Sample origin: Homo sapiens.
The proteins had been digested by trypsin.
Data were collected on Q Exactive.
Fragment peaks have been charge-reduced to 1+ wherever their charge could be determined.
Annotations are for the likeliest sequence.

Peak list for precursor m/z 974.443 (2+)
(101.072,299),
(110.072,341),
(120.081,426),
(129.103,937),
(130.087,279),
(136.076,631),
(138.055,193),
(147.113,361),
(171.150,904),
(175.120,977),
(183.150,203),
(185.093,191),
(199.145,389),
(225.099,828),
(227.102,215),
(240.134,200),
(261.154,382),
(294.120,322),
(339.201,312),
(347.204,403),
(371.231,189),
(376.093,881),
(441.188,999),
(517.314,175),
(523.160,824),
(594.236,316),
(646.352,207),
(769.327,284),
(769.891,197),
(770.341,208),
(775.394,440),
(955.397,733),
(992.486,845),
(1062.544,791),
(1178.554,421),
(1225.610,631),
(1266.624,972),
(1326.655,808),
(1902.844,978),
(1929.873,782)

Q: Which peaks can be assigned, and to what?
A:
y1: 175.120
y3: 347.204
y5: 517.314
y6: 646.352
y7: 775.394
y10: 1062.544
y11: 1225.610
y12: 1326.655
b2: 225.099
b3: 376.093
b4: 523.160
imm(H): 110.072
imm(F): 120.081
imm(Y): 136.076

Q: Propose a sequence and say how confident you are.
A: SHC[Trioxidation]FVTYSTVEEAVATR (90%)

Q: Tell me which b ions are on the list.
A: b2, b3 and b4.

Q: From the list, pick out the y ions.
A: y1, y3, y5, y6, y7, y10, y11 and y12.

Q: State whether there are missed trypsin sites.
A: No, none.